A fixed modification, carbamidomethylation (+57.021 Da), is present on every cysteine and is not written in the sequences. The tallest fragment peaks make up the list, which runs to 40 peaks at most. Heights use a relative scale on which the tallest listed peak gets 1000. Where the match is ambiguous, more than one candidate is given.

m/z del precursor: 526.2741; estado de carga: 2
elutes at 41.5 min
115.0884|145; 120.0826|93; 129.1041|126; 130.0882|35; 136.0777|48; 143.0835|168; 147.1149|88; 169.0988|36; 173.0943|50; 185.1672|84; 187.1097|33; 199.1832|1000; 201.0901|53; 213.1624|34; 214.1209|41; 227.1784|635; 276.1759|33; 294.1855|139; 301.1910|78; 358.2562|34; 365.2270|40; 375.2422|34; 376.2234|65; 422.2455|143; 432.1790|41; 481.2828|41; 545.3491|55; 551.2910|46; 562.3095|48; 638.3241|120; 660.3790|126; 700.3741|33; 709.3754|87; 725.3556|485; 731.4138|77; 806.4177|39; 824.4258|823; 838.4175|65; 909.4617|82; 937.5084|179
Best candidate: AAAEFWTQK
Confidence: 0.99
Modifications: none
Formula: C49H70N12O14
Calculated monoisotopic mass: 1050.5134 Da
Error: +19.2 ppm
Residues the ladder does not order: T7-Q8
Explained peaks: 115.0884 = a2, 120.0826 = F immonium, 129.1041 = y1-H2O, 130.0882 = y1-NH3, 143.0835 = b2, 147.1149 = y1, 214.1209 = b3, 376.2234 = y3, 562.3095 = y4, 709.3754 = y5, 838.4175 = y6, 909.4617 = y7
Probable co-eluting peptide: ILVSSEGAFK, 2+, precursor 525.80. Ions: 227.1784 = b2, 294.1855 = y2, 422.2455 = y4, 551.2910 = y5, 638.3241 = y6, 725.3556 = y7, 824.4258 = y8, 937.5084 = y9

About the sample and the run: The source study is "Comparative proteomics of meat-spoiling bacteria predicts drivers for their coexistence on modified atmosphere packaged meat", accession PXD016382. Conditions of this sample: material: bacterial cells; medium: meat simulation medium; time: exponential growth phase. Digested with trypsin. MS2 spectra: HCD, acquired on Q Exactive HF-X.